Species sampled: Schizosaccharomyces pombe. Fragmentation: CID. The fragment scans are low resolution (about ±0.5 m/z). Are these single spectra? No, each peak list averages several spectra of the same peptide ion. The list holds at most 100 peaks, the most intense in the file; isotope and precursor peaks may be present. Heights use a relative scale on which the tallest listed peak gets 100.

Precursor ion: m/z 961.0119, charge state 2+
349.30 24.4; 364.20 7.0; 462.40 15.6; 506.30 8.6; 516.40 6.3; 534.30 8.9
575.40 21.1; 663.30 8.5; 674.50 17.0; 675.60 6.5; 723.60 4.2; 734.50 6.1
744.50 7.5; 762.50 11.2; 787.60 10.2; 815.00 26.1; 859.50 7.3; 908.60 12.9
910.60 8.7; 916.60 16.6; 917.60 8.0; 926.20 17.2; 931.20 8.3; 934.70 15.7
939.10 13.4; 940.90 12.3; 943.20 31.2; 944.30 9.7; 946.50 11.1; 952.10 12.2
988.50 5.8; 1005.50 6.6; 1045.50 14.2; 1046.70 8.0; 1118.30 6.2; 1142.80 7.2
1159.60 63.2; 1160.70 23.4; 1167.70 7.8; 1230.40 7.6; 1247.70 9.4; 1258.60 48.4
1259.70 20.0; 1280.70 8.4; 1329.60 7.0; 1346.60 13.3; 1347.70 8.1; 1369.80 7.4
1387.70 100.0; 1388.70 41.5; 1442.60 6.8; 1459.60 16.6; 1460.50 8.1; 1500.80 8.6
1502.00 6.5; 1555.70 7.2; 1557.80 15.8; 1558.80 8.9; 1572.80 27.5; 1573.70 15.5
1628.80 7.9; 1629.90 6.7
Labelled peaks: y3 +TTK = 349.30, y4 +I = 462.40, y5 +L = 575.40, y6 +V = 674.50, y7 +I = 787.60, y8 +E = 916.60, y9 +E = 1045.50, y10 +N = 1159.60, y11 +V = 1258.60, y12 +E = 1387.70, y13 +I = 1500.80, y14 +G = 1557.80, y15 +A = 1628.80, y15^2 = 815.00, b3 +YEA = 364.20, b5 +GI = 534.30, b6 +E = 663.30, b7 +V = 762.50, b9 +NE = 1005.50, b11 +EI = 1247.70, b12 +V = 1346.60, b13 +L = 1459.60, b14 +I = 1572.80, y12-H2O = 1369.80, b5-H2O = 516.40, b7-H2O = 744.50, b8-NH3 = 859.50, b9-NH3 = 988.50, b11-NH3 = 1230.40, b12-NH3 = 1329.60, b13-NH3 = 1442.60, b14-NH3 = 1555.70, a5 = 506.30, a7 = 734.50, prec-H2O^2 = 952.10, y6 13C = 675.60, y8 13C = 917.60, y9 13C = 1046.70, y10 13C = 1160.70, y11 13C = 1259.70, b12 13C = 1347.70, y12 13C = 1388.70, b13 13C = 1460.50, y13 13C = 1502.00, y14 13C = 1558.80, b14 13C = 1573.70, y15 13C = 1629.90
Ranking:
1. YEAGIEVNEEIVLITTK (99%)
Mods: none; Calculated mass: 1920.0092 Da; Backbone bonds with an ion: 13 of 16; Source protein: H/ACA ribonucleoprotein complex subunit cbf5 (cbf5, O14007); Protein's organism: Schizosaccharomyces pombe